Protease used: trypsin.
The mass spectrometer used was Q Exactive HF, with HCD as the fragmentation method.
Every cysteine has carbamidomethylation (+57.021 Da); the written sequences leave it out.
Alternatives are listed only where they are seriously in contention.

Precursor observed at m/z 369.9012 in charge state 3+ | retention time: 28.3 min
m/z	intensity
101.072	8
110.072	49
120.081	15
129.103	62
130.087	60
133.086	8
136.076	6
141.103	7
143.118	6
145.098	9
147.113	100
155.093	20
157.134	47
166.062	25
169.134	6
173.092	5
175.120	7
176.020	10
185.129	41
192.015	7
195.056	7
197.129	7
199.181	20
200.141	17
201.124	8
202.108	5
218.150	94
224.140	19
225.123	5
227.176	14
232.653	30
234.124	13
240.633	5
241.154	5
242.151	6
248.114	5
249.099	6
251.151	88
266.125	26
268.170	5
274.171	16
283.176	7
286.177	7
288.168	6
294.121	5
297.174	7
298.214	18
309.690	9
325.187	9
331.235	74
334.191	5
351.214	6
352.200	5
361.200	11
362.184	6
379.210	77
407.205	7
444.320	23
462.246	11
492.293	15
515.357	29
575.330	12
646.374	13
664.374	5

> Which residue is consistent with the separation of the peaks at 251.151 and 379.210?
The spacing of 128.059 matches glutamine (Q), whose residue mass is 128.059.

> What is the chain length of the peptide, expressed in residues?
The peptide is 10 residues long.

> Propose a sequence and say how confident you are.
IHQLTAILAK
Confidence: high, 99%

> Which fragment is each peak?
101.07	Q immonium
110.07	H immonium
129.10	y(1)-H2O
130.09	y(1)-NH3
145.10	internal TA-CO
147.11	y(1)
157.13	internal AI-CO
173.09	internal TA
185.13	internal AI
199.18	internal IL-CO
200.14	y(2)-H2O
201.12	y(2)-NH3
218.15	y(2)
227.18	internal IL
242.15	internal QL
251.15	b(2)
266.13	internal HQ
286.18	internal LTA
288.17	b(5)-H2O++
297.17	b(5)++
298.21	internal AIL
331.24	y(3)
351.21	a(3)
361.20	b(3)-H2O
362.18	b(3)-NH3
379.21	b(3)
444.32	y(4)
492.29	b(4)
515.36	y(5)
575.33	b(5)-H2O
646.37	b(6)-H2O
664.37	b(6)